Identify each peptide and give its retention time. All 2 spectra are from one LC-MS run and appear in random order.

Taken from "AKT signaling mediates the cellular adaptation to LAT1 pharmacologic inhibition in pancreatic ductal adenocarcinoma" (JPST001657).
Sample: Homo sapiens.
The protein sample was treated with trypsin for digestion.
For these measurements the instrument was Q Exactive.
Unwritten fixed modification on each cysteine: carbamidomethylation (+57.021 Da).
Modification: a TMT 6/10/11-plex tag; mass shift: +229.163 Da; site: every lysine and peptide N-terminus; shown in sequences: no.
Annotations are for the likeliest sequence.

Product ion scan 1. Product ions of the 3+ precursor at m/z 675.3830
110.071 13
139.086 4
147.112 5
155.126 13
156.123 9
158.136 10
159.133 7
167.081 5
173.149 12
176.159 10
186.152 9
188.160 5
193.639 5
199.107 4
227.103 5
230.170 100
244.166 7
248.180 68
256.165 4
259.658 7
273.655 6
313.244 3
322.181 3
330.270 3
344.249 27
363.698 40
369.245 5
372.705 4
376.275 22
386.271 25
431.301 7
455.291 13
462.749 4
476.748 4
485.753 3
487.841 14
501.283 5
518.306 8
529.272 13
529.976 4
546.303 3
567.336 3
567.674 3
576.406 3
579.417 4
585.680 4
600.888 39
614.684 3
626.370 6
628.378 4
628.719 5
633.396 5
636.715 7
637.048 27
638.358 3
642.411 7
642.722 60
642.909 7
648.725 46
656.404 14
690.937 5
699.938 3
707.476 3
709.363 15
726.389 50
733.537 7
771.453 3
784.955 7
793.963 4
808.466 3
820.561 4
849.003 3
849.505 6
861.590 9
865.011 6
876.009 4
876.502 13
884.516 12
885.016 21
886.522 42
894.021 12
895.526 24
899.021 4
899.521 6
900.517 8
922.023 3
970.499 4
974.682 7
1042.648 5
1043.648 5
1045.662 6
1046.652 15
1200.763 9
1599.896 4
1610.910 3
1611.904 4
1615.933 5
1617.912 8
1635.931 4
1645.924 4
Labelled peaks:
y1 +K 376.275
y2 +K 733.537
y3 +Q 861.590
y3++ 431.301
y4 +I 974.682
y4++ 487.841
y6 +PE 1200.763
y6++ 600.888
b1 +R 386.271
b1++ 193.639
b2 +C 546.303
b2++ 273.655
b3++ +P 322.181
y7-H3PO4++ 642.411
y8-H3PO4++ 690.937
b2-NH3 529.272
b4-H3PO4 726.389
b4-H3PO4++ 363.698
b6-H3PO4++ 476.748
a2 518.306
precursor-H3PO4+++ 642.722
cleaved tag 230.170
y7-H3PO4++ isotope 642.909
Hits:
1) RCPT[+79.9663]PEIQKK, 99%
Eluted at 44.0 min

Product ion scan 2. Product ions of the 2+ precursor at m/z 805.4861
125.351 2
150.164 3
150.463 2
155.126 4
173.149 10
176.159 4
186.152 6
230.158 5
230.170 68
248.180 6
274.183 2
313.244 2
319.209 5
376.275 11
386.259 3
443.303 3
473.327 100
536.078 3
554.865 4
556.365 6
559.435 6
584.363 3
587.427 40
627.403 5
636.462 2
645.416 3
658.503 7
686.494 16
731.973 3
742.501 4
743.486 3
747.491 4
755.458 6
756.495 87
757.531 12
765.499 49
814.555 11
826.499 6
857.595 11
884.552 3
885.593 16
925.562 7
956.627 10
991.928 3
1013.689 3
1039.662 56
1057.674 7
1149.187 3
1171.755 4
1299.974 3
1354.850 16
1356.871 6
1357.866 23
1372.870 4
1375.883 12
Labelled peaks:
y1 +K 376.275
y2 +P 473.327
b1 +K 587.427
b2 +V 686.494
b3 +A 757.531
b4 +G 814.555
b5 +A 885.593
b5++ 443.303
b6 +A 956.627
y3-H3PO4 556.365
y4-H3PO4 627.403
y6-H3PO4 755.458
y7-H3PO4 826.499
y8-H3PO4 925.562
b7-H3PO4 1039.662
a1 559.435
a2 658.503
a5 857.595
precursor-H3PO4++ 756.495
cleaved tag 230.170
Hits:
1) KVAGAAT[+79.9663]PK, 99%
Eluted at 41.8 min